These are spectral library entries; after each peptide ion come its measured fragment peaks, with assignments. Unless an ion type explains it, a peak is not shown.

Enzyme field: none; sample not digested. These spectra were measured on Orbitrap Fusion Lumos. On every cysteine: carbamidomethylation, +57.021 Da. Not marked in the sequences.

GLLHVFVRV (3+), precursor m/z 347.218
110.071: I = 30 = immonium H
120.081: I = 4 = immonium F
143.117: I = 53 = a2
171.112: I = 3 = b2
209.139: I = 15 = int(HV-CO)
219.148: I = 5 = int(VF-CO)
223.155: I = 15 = int(LH-CO)
237.133: I = 8 = int(HV)
247.143: I = 8 = int(VF)
251.149: I = 41 = int(LH)
257.160: I = 8 = y2-NH3
274.186: I = 5 = y2
350.217: I = 5 = int(LHV)
356.228: I = 4 = y3-NH3
364.232: I = 1 = int(LLH)
373.254: I = 7 = y3
421.254: I = 18 = b4
435.270: I = 5 = y7++
502.311: I = 3 = b5-H2O
503.295: I = 2 = y4-NH3
520.322: I = 99 = b5
602.367: I = 2 = y5-NH3
619.390: I = 100 = y5
756.446: I = 64 = y6
Chance of being right: 0.99

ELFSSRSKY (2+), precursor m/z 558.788
102.055: I = 1 = a1
120.080: I = 16 = immonium F
136.075: I = 4 = immonium Y
182.081: I = 4 = y1
207.112: I = 1 = int(FS-CO)
215.138: I = 34 = a2
225.123: I = 3 = b2-H2O
235.107: I = 1 = int(FS)
243.133: I = 12 = b2
372.191: I = 1 = b3-H2O
459.266: I = 3 = int(SRSK)
553.306: I = 2 = y4
640.339: I = 10 = y5
702.353: I = 2 = b6-H2O
709.360: I = 1 = y6-H2O
710.349: I = 2 = y6-NH3
727.371: I = 47 = y6
789.389: I = 2 = b7-H2O
807.402: I = 1 = b7
856.426: I = 2 = y7-H2O
857.412: I = 5 = y7-NH3
874.438: I = 100 = y7
917.482: I = 6 = b8-H2O
935.492: I = 12 = b8
987.526: I = 13 = y8
1116.563: I = 28 = prec
Chance of being right: 0.99

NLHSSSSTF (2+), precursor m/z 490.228
110.071: I = 11 = immonium H
120.081: I = 71 = immonium F
166.086: I = 100 = y1
189.086: I = 3 = int(ST)
200.139: I = 12 = a2
225.098: I = 7 = int(HS)
228.134: I = 2 = b2
249.123: I = 6 = y2-H2O
267.133: I = 26 = y2
347.181: I = 12 = b3-H2O
365.192: I = 32 = b3
399.160: I = 5 = int(HSSS)
435.196: I = 3 = b4-NH3
452.224: I = 18 = b4
521.245: I = 11 = b5-H2O
522.234: I = 3 = b5-NH3
539.256: I = 12 = b5
598.294: I = 3 = a6
608.277: I = 25 = b6-H2O
626.287: I = 21 = b6
685.324: I = 4 = a7
695.309: I = 53 = b7-H2O
713.320: I = 16 = b7
752.324: I = 7 = y7
786.373: I = 5 = a8
796.356: I = 32 = b8-H2O
814.367: I = 10 = b8
Chance of being right: 0.99

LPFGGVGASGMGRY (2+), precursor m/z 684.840
120.080: I = 7 = immonium F
136.075: I = 4 = immonium Y
182.081: I = 2 = y1
183.149: I = 8 = a2
211.144: I = 10 = b2
217.133: I = 10 = int(PF-CO)
245.127: I = 5 = int(PF)
302.149: I = 2 = int(PFG)
358.211: I = 2 = b3
359.169: I = 6 = int(PFGG)
415.231: I = 2 = b4
458.239: I = 3 = int(PFGGV)
472.253: I = 3 = b5
543.328: I = 4 = a6
571.323: I = 3 = b6
583.263: I = 4 = y5
619.288: I = 2 = y13-H2O++
670.297: I = 8 = y6
741.336: I = 4 = y7
798.354: I = 56 = y8
897.424: I = 11 = y9
954.440: I = 17 = y10
1011.463: I = 67 = y11
1158.531: I = 71 = y12
1255.584: I = 100 = y13
1368.667: I = 92 = prec
Chance of being right: 0.99

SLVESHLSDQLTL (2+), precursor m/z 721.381
101.070: I = 4 = immonium Q
110.071: I = 6 = immonium H
132.101: I = 7 = y1
173.128: I = 31 = a2
201.123: I = 24 = b2
215.139: I = 12 = y2-H2O
229.116: I = 4 = int(VE)
233.149: I = 49 = y2
300.190: I = 7 = b3
548.764: I = 5 = b10++
625.324: I = 4 = a6
653.322: I = 8 = b6
766.406: I = 16 = b7
853.437: I = 12 = b8
968.468: I = 29 = b9
1013.518: I = 5 = y9
1068.525: I = 9 = a10
1096.524: I = 100 = b10
1209.605: I = 49 = b11
1310.651: I = 16 = b12
Chance of being right: 0.99